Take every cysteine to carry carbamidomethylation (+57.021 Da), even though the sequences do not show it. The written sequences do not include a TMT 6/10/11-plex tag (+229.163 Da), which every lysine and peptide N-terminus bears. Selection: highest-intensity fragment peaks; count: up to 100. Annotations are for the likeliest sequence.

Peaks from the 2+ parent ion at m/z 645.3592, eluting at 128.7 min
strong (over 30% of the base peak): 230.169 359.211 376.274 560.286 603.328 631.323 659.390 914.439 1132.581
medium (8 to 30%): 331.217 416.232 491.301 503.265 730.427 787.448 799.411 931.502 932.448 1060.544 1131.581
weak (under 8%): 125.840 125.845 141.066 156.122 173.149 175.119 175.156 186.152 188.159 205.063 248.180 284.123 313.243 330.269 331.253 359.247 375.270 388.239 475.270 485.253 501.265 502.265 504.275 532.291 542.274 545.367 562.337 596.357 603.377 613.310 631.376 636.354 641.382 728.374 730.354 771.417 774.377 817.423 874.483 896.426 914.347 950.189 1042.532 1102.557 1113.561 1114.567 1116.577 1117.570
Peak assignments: whole tag (230.17) | PAD internal (284.12) | a1 (331.22) | b1 (359.21) | y1-17 (359.25) | y1 (376.27) | a2 (388.24) | b2 (416.23) | a3 (475.27) | b3-18 (485.25) | y2 (491.30) | b3 (503.27) | a4 (532.29) | b4-18 (542.27) | b4 (560.29) | y3 (562.34) | a5 (603.33) | b5-18 (613.31) | b5 (631.32) | prec-18^2 (636.35) | y4-18 (641.38) | y4 (659.39) | b6 (728.37) | y5 (730.43) | a7 (771.42) | y6 (787.45) | b7 (799.41) | y7 (874.48) | b8-18 (896.43) | b8 (914.44) | y8 (931.50)
Sequences that fit: {"EGSGAPADK": "almost certain"}
Elemental formula: C49[13C]8H94N12[15N]2O19
Monoisotopic mass: 1288.7029 Da
Precursor mass error: +0.8 ppm
Protein match: PF6 protein (CHLRE_10g434400v5, Q9ATK5)
Protein's organism: Chlamydomonas reinhardtii
Measured neutral mass: 1288.704 Da
Order not fixed by the main ion series: none

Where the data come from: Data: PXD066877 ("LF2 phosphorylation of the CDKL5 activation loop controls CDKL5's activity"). The sample originates from Chlamydomonas reinhardtii. Experimental condition: method: TMT 6-plex, Q Exactive Plus. Cleaved with trypsin. Spectra were acquired by HCD fragmentation.